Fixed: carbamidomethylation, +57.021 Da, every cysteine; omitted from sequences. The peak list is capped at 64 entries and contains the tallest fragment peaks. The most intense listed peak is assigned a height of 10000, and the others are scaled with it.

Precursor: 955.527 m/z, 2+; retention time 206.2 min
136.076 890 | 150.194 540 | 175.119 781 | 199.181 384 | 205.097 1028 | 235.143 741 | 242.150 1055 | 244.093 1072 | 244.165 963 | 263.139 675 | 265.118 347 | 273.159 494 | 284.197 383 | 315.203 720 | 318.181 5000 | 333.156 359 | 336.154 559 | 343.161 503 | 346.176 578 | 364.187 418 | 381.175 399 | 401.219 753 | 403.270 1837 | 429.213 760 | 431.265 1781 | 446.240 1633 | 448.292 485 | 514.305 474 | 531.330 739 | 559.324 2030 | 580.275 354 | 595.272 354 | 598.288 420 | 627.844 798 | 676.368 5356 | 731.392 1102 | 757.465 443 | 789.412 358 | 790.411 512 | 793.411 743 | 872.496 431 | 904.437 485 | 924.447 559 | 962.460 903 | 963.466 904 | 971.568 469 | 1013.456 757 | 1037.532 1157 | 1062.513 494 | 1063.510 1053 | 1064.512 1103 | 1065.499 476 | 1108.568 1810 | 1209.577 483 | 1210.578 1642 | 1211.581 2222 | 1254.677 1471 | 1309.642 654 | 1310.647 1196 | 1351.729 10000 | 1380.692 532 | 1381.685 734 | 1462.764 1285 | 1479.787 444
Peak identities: 244.165 = y2 +PK, 315.203 = y3 +A, 757.465 = y7, 872.496 = y8 +D, 971.568 = y9 +V, 1254.677 = y12 +PAD, 627.844 = y12++, 676.368 = y13++ +P, 1479.787 = y14 +Q, 205.097 = b2 +FG, 318.181 = b3 +L, 431.265 = b4 +I, 559.324 = b5 +Q, 1351.729 = b13, 1462.764 = y14-NH3, 731.392 = y14-H2O++, 403.270 = a4, 531.330 = a5, 242.150 = int(IQ), 284.197 = int(GLI), 381.175 = int(PPAD), 595.272 = int(PPADVD)
Match: FGLIQPPADVDVVMIAPK
Probability correct: 0.98
PTMs: none
Chemical formula: C89H144N20O24S
Calculated mass: 1909.0383 Da
Intensity explained: 54%
Bonds covered: 11 of 17
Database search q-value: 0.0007
Measured neutral mass: 1909.039 Da

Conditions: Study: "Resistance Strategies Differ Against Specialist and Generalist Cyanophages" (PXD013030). Sample details: organism: Synechococcus; treatment: cyanophage infection. Enzyme: trypsin. Tandem mass spectra were obtained on Q Exactive by means of HCD fragmentation.